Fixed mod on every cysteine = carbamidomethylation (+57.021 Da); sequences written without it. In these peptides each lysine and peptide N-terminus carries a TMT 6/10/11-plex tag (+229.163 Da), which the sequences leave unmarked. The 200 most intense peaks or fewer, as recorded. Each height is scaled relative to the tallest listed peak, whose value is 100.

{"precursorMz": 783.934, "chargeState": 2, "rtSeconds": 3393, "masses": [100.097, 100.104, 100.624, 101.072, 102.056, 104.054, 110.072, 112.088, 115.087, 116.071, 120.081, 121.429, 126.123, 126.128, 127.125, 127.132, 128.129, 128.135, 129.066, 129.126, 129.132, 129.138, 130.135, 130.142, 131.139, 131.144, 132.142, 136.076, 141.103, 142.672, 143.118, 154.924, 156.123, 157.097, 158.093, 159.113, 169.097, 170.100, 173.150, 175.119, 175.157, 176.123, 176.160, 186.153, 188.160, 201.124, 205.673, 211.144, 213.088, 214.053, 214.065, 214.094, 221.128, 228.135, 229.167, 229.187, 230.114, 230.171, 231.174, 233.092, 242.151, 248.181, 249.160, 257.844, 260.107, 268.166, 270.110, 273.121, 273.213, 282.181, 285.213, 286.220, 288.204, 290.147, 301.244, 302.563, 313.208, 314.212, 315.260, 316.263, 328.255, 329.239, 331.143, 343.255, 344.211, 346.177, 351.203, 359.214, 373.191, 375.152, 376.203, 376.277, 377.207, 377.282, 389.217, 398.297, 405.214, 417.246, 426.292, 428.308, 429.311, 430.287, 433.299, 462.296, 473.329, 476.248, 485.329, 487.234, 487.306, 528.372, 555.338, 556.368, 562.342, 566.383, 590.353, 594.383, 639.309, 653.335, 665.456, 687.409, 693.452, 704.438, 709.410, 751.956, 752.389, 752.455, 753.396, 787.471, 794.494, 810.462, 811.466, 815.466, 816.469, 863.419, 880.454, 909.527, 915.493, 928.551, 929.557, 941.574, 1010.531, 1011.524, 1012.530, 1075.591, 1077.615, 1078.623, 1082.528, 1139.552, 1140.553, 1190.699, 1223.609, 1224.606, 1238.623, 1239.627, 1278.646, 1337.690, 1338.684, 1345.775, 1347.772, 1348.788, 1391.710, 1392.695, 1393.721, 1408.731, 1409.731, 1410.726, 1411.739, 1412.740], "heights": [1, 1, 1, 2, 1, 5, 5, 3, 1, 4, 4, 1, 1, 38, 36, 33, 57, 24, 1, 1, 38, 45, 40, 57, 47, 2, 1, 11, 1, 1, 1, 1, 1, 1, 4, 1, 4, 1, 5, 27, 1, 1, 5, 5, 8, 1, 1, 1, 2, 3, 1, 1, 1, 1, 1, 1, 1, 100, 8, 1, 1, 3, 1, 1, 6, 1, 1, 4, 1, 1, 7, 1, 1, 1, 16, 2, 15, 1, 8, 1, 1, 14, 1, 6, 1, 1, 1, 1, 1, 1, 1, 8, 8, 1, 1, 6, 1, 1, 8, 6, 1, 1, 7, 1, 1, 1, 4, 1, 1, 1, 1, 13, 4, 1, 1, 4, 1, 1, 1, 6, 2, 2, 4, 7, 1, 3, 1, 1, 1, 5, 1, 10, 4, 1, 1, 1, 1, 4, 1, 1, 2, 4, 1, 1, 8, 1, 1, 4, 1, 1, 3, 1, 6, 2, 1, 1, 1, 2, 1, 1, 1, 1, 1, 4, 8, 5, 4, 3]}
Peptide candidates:
1) VVGAMQLYSVDR, confident
Elemental formula: C66[13C]4H116N17[15N]O20S; Intensity explained: 72%; Observed mass: 1565.853 Da; Order not shown by the fragments: none
Labelled peaks: 101.072 (imm Q), 104.054 (imm M), 112.088 (imm R-NH3), 126.123 (reporter), 126.128 (reporter), 127.125 (reporter), 127.132 (reporter), 128.129 (reporter), 128.135 (reporter), 129.126 (reporter), 129.132 (reporter), 129.138 (reporter), 130.135 (reporter), 130.142 (reporter), 131.139 (reporter), 131.144 (reporter), 132.142 (reporter iso1), 136.076 (imm Y), 158.093 (y1-NH3), 175.119 (y1), 176.123 (y1 iso1), 228.135 (VGA internal), 230.171 (tag ion), 231.174 (tag ion iso1), 260.107 (GAM internal), 273.121 (y2-NH3), 290.147 (y2), 301.244 (a1), 329.239 (b1), 331.143 (AMQ internal), 373.191 (MQL internal), 389.217 (y3), 405.214 (QLY internal), 428.308 (b2), 429.311 (b2 iso1), 476.248 (y4), 485.329 (b3), 528.372 (a4), 556.368 (b4), 639.309 (y5), 687.409 (b5), 752.389 (y6), 753.396 (y6 iso1), 787.471 (a6), 815.466 (b6), 816.469 (b6 iso1), 880.454 (y7), 928.551 (b7), 929.557 (b7 iso1), 1082.528 (y9), 1139.552 (y10), 1140.553 (y10 iso1), 1238.623 (y11), 1239.627 (y11 iso1)

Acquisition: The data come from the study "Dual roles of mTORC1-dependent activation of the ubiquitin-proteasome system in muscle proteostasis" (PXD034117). Sample species: Mus musculus. Sample conditions: material: skeletal muscle. The digestion used trypsin. Spectra were acquired on Q Exactive HF.